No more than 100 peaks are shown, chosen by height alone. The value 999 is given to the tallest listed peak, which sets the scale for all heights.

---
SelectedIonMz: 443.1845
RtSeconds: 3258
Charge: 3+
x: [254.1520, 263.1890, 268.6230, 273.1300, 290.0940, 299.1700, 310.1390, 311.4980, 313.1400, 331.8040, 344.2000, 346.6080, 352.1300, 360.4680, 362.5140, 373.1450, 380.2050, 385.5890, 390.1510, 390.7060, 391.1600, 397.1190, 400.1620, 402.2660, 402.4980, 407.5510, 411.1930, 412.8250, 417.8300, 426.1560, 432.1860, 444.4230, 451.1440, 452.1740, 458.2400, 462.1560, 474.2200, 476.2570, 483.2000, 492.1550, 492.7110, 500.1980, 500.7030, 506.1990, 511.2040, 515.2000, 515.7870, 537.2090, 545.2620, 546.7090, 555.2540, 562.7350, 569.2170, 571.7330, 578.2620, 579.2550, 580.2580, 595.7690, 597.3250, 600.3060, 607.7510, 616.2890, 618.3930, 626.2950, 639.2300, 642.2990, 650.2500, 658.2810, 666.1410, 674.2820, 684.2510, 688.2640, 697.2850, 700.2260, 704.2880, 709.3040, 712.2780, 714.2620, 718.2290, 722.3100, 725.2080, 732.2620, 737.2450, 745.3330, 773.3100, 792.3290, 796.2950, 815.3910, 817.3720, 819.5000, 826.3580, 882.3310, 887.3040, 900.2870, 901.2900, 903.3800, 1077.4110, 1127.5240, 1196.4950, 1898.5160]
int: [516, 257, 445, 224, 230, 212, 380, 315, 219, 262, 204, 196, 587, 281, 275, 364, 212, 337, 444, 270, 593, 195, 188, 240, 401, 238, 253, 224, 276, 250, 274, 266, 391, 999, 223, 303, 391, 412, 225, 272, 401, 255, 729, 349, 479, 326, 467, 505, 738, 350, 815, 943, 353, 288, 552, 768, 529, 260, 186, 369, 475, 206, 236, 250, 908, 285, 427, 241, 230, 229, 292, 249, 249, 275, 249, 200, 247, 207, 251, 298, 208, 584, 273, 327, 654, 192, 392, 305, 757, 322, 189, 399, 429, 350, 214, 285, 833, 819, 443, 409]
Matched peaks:
* 555.2540 = y4
* 626.2950 = y5
* 515.2000 = y8^2
* 571.7330 = y9^2
* 299.1700 = b3
* 452.1740 = b4
* 773.3100 = b7
* 391.1600 = y3-NH3
* 483.2000 = y8-CH4SO^2
* 506.1990 = y8-H2O^2
* 562.7350 = y9-H2O^2
* 1196.4950 = y10-NH3
* 684.2510 = b6-H2O
Candidate peptides: {"NALESYAFNM[+15.9949]K + an aluminium ion in place of three protons (+23.958 Da) (site open)": "85%"}

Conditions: The origin of the sample is Homo sapiens. Sample conditions: material: esophageal biopsy. Proteolytic enzyme: trypsin. Measured on timsTOF Pro 2.